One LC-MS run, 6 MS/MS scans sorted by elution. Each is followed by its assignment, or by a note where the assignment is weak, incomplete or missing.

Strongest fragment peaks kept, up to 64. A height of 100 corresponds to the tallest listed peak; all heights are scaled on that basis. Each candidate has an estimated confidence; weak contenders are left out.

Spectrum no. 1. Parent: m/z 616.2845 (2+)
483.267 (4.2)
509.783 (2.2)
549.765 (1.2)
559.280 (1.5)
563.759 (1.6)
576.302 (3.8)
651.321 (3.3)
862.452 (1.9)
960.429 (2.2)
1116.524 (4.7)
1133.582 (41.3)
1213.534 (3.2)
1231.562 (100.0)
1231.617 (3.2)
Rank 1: DRPVGGS(ph)PGGPR, probability 0.90
Modifications: phosphorylation on S7; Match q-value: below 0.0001; From protein: E3 ubiquitin-protein ligase ZNRF2 (ZNRF2, Q8NHG8); Species: Homo sapiens; Stretches of unproven order: P3-S7, P8-R12
Assignments: y5 483.267; y10 960.429; y11 1116.524; y10-H3PO4 862.452; y11-H3PO4 2+ 509.783; y11-H2O 2+ 549.765; b7-H3PO4 651.321; p 1231.562

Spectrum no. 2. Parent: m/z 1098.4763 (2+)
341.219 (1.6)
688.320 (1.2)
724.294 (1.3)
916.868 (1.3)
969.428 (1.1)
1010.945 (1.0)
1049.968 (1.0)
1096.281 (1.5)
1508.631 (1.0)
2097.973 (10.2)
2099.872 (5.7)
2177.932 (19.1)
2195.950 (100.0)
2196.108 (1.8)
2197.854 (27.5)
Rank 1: EESGVSVSNSQPTNES(ph)HSIK, probability 0.15; alternatively EESGVSVSNSQPTNESHS(ph)IK, probability 0.15; alternatively EESGVSVSNS(ph)QPTNESHSIK, probability 0.10; alternatively EESGVSVSNSQPT(ph)NESHSIK, probability 0.05
These differ only in where the modification sits.
Assignments, assuming the first: y13 1508.631; y18 2+ 969.428; b7 688.320; b17-NH3 2+ 916.868; p 2195.950

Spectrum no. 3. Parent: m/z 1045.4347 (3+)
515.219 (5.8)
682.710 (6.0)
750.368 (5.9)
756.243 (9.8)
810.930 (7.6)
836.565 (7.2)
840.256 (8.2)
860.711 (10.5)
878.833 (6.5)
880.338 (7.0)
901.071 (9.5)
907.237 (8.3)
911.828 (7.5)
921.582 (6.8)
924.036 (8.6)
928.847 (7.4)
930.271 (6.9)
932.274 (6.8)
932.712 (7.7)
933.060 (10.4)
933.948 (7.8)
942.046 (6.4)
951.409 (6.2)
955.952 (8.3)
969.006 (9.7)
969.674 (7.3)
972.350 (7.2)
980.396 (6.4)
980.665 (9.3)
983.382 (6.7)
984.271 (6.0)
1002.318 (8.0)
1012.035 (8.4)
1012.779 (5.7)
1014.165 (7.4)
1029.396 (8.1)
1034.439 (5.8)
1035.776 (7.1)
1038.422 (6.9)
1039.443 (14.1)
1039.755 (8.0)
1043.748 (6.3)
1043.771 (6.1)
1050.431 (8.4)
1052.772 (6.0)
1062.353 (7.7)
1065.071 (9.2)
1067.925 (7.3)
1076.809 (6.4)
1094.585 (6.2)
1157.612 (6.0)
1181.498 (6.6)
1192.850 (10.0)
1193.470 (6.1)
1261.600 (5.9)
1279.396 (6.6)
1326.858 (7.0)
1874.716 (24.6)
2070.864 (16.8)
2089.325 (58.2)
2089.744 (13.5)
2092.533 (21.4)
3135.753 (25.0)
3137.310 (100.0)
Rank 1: LQGEHS(ph)QNGEEEPETEPVGEESISDAEK, probability 0.25; alternatively LQGEHSQNGEEEPET(ph)EPVGEESISDAEK, probability 0.10; alternatively LQGEHSQNGEEEPETEPVGEES(ph)ISDAEK, probability 0.05
These differ only in where the modification sits.
Assignments, assuming the first: b16 1874.716; b18 2070.864; b21 2+ 1193.470; b16-H2O 2+ 928.847; p-H3PO4 3+ 1012.779; p-H2O 3+ 1039.443; p-NH3 3+ 1039.755

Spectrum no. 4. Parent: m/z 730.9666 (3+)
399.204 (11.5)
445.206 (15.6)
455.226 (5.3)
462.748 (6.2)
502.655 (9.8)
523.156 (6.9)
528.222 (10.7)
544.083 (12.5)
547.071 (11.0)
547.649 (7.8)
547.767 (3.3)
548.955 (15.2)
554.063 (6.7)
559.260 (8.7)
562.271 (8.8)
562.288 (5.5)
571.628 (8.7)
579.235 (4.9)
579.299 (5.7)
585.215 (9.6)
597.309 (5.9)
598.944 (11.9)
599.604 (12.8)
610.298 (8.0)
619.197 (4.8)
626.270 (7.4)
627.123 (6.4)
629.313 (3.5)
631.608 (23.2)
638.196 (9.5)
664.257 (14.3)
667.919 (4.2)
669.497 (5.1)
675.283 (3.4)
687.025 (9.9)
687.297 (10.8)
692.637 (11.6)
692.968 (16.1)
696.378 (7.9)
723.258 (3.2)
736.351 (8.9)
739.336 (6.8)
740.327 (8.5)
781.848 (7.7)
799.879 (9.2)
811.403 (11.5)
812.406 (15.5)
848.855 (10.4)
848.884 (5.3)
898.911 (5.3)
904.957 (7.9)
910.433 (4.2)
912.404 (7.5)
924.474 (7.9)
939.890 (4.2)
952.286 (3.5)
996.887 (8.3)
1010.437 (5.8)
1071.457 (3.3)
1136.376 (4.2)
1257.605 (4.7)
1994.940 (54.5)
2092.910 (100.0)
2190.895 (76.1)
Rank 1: S(ph)LSQGS(ph)TNSNMLDVQGGAHK, probability 0.60; alternatively SLS(ph)QGS(ph)TNSNMLDVQGGAHK, probability 0.15; alternatively S(ph)LS(ph)QGSTNSNMLDVQGGAHK, probability 0.05
These differ only in where the modification sits.
Assignments, assuming the first: y6 597.309; y7 696.378; y8 811.403; y9 2+ 462.748; y14 2+ 736.351; b10 1136.376; b5-H3PO4 455.226; p 2190.895

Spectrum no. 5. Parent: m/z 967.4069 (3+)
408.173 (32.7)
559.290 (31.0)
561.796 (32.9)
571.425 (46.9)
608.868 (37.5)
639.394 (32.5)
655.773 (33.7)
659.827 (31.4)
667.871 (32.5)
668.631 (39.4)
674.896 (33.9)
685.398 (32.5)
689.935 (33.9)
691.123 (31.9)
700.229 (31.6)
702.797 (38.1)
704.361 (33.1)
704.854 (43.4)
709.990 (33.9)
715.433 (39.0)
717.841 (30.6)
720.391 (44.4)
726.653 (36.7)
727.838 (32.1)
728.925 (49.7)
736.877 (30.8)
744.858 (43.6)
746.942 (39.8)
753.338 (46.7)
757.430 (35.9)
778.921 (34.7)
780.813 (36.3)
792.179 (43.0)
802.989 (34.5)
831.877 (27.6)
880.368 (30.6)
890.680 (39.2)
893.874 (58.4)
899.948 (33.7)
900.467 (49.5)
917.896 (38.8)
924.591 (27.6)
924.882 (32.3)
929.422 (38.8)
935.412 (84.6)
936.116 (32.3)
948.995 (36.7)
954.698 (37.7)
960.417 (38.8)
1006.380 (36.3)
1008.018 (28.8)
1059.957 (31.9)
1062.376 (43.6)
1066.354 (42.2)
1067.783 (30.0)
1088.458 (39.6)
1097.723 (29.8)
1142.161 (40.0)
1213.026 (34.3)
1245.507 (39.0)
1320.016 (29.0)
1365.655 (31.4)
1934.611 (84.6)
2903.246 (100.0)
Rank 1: S(ph)HSESASPSALSSSPNNLS(ph)PTGWSQPK, probability 0.20; alternatively SHSESAS(ph)PSALSSSPNNLS(ph)PTGWSQPK, probability 0.15; alternatively SHSESASPS(ph)ALSSSPNNLS(ph)PTGWSQPK, probability 0.05
These differ only in where the modification sits.
Assignments, assuming the first: y8 900.467; y13 2+ 753.338; y13-H3PO4 2+ 704.361; y15-NH3 2+ 831.877; b25-H2O 2+ 1320.016

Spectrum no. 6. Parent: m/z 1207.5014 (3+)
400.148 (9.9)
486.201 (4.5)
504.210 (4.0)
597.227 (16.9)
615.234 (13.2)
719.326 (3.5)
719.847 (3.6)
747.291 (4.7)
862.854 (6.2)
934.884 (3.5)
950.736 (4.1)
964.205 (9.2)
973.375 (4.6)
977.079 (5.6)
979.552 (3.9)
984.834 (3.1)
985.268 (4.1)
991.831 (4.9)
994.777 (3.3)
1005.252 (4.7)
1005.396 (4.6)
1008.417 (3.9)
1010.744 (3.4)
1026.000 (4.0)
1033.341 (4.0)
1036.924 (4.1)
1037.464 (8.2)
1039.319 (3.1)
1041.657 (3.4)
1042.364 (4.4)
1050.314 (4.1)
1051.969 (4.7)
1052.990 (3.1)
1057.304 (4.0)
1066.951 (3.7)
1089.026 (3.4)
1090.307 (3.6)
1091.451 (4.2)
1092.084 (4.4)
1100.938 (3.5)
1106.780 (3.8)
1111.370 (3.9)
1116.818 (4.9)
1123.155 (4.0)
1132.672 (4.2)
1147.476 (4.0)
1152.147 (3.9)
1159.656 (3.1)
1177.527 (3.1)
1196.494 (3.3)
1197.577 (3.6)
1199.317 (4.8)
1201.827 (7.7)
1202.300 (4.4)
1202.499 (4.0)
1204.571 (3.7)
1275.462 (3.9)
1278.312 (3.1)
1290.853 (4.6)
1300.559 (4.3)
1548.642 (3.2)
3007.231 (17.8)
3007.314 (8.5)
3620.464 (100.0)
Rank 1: (pyro)-QGSGSSQPMEVQEGYGFGSGDDPYSSAEPHVS(ph)GVK, probability 0.20; alternatively (pyro)-QGSGSSQPMEVQEGYGFGSGDDPYSS(ph)AEPHVSGVK, probability 0.15; alternatively (pyro)-QGSGSSQPMEVQEGYGFGSGDDPYS(ph)SAEPHVSGVK, probability 0.15; alternatively (pyro)-QGSGSSQPMEVQEGYGFGSGDDPY(ph)SSAEPHVSGVK, probability 0.05
These differ only in where the modification sits.
Assignments, assuming the first: y11 1177.527; y13 2+ 719.326; y16 2+ 862.854; y18 2+ 934.884; y19 2+ 1008.417; y20 2+ 1036.924; b5 400.148; b7 615.234; b15 1548.642; y23-H2O 2+ 1202.499; b7-H2O 597.227; p-NH3 3+ 1201.827; p 3620.464

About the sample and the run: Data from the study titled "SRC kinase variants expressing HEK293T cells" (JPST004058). Biological source: Homo sapiens. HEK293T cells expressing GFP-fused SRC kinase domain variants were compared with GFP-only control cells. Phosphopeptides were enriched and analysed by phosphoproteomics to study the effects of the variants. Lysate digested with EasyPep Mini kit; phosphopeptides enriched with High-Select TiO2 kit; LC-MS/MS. Recorded for this sample: strain: HEK293T; material: cell lysate; extract: TiO2 phosphopeptide enrichment. Protease: trypsin.